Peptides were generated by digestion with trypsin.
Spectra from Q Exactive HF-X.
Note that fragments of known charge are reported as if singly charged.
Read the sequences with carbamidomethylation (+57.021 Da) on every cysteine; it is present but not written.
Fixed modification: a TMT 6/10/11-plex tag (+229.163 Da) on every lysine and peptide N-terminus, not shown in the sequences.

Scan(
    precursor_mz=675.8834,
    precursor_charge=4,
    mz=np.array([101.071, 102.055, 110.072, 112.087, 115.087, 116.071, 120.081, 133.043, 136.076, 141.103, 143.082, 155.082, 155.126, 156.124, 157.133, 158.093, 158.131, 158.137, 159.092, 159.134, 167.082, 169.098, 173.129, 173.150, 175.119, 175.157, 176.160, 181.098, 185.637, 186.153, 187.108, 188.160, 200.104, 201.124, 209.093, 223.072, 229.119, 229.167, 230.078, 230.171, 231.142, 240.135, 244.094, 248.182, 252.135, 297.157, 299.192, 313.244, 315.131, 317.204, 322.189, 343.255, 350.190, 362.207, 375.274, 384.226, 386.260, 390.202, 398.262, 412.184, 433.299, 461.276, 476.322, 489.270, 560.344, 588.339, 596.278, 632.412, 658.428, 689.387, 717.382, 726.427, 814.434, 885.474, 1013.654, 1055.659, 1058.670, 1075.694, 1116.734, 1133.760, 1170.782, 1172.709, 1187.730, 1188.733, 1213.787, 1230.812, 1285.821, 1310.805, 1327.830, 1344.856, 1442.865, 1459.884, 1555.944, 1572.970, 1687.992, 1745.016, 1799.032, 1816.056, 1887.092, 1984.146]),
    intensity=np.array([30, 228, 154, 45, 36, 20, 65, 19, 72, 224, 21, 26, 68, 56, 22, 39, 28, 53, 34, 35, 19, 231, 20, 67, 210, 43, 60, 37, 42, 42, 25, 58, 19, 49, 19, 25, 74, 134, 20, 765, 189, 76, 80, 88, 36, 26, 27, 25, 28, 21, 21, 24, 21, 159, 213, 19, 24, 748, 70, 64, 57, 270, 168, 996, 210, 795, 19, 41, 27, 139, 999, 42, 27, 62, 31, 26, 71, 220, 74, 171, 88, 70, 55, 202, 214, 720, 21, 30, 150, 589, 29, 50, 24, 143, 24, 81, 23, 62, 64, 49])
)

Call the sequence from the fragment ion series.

Taking the precursor at m/z 675.8834 with its charge of 4+, we get a neutral mass of 2699.504 Da.

y ions: C-terminus first, starting mass water plus a proton (19.018):
y1 175.119: +156.101 = R
y2 322.189: +147.070 = F
y 1133.760: +811.571 = residues not identified by this step
y 1230.812: +97.052 = P
y 1344.856: +114.044 = N
y 1459.884: +115.028 = D
y 1572.970: +113.086 = L/I
y 1687.992: +115.022 = D
y 1745.016: +57.024 = G
y 1816.056: +71.040 = A
y 1887.092: +71.036 = A
y 1984.146: +97.054 = P
The whole peptide (MH+) lies 716.37 above the last y ion, matching residues not identified by this step

Series: b; read from: N-terminus; start: a proton (1.007):
b1 390.202: +389.195 = C(+57.02) with the terminal +229.16
b2 489.270: +99.068 = V
b3 588.339: +99.069 = V
b4 717.382: +129.043 = E
b5 814.434: +97.052 = P
b6 885.474: +71.040 = A

Putting the steps together: CVVEPAAGDLDNP[gap 811.571]FR. This is not a full sequence. L is written for L/I.

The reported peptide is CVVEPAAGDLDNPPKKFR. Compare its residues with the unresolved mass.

PK[TMT6plex]K[TMT6plex] weighs 811.569, for the gap of 811.571.
Its calculated mass is 2699.504 Da, and the precursor gives 2699.504.

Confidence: very high
Annotation: y1 = 175.119, y2 = 322.189, y5 = 1133.760, y6 = 1230.812, y7 = 1344.856, y8 = 1459.884, y9 = 1572.970, y10 = 1687.992, y11 = 1745.016, y12 = 1816.056, y13 = 1887.092, y14 = 1984.146, b1 = 390.202, b2 = 489.270, b3 = 588.339, b4 = 717.382, b5 = 814.434, b6 = 885.474, y1-NH3 = 158.093, y5-NH3 = 1116.734, y6-NH3 = 1213.787, y7-NH3 = 1327.830, y8-NH3 = 1442.865, y9-NH3 = 1555.944, y12-NH3 = 1799.032, a1 = 362.207, a2 = 461.276, a3 = 560.344, a4 = 689.387, int(AA-CO) = 115.087, int(PA-CO) = 141.103, int(AA) = 143.082, int(PA) = 169.098, int(AAG) = 200.104, int(VE-CO) = 201.124, int(VE) = 229.119, int(DN) = 230.078, int(PAA) = 240.135, int(AGD) = 244.094, int(PAAG) = 297.157, int(AAGD) = 315.131, int(PAAGD) = 412.184, imm E = 102.055, imm R-NH3 = 112.087, imm F = 120.081, imm C(cam) = 133.043, intact tag = 230.171